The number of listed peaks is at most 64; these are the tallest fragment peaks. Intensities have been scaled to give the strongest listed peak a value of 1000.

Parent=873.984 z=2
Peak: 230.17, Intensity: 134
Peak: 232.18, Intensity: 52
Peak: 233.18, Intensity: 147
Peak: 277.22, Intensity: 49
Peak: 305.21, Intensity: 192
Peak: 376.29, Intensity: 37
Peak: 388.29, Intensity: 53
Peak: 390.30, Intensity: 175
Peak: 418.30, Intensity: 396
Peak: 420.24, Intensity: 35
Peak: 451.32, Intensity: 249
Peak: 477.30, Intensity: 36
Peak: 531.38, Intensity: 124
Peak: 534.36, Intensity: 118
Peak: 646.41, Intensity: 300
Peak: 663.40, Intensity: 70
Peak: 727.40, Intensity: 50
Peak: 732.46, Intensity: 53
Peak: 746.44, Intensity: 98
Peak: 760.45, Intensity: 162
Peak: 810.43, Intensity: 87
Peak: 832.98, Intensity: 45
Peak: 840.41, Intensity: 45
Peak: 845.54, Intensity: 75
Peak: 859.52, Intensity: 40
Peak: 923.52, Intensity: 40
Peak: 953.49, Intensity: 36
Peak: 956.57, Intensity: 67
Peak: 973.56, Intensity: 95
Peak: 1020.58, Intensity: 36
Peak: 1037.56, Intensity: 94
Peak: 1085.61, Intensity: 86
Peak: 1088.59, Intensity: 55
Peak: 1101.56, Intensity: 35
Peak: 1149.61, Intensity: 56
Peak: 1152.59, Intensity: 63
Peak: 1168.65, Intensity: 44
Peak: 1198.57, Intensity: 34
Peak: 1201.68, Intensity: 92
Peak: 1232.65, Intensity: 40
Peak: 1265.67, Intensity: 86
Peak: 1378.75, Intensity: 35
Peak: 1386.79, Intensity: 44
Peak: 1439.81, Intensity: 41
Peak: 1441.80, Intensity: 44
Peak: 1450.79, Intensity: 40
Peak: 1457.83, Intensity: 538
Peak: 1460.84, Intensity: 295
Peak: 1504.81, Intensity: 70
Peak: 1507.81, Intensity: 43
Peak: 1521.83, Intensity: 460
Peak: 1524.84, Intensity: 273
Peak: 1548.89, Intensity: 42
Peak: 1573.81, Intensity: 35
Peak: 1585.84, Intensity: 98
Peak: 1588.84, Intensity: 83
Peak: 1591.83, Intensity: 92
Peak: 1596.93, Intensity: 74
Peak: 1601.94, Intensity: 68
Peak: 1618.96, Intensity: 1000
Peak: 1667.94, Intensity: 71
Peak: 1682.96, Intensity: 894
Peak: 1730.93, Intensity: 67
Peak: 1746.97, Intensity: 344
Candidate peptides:
  (tmtpro)-ILDNLM(ox)EM(ox)K(tmtpro) (99%)
Formula: C63[13C]14H133N13[15N]4O23S2; Calculated mass: 1745.9553 Da; Intensity explained: 35%; Backbone bonds with an ion: 7 of 8; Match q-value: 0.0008; Source protein: Sec1 family domain-containing protein 1 (SCFD1, A0A9F2NWK7); Residues: 391-399; Protein's organism: Python bivittatus; Neutral mass: 1745.953 Da; Order not shown by the fragments: L5-M6
Matched peaks: 305.21 = intact tag; 390.30 = a1; 418.30 = b1; 451.32 = y1; 531.38 = b2; 534.36 = y2-CH4SO; 646.41 = b3; 663.40 = y3-CH4SO; 727.40 = y3; 732.46 = a4; 760.45 = b4; 810.43 = y4-CH4SO; 923.52 = y5-CH4SO; 956.57 = b6-CH4SO; 1020.58 = b6; 1037.56 = y6-CH4SO; 1085.61 = b7-CH4SO; 1101.56 = y6; 1149.61 = b7; 1152.59 = y7-CH4SO; 1198.57 = y7-H2O; 1232.65 = b8-CH4SO; 1265.67 = y8-CH4SO; 1746.97 = precursor

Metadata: Species: Python bivittatus. Proteins were cut into peptides with trypsin. Acquisition instrument: Q Exactive HF-X. Where isotope peaks gave a fragment's charge, it was converted to its singly charged m/z.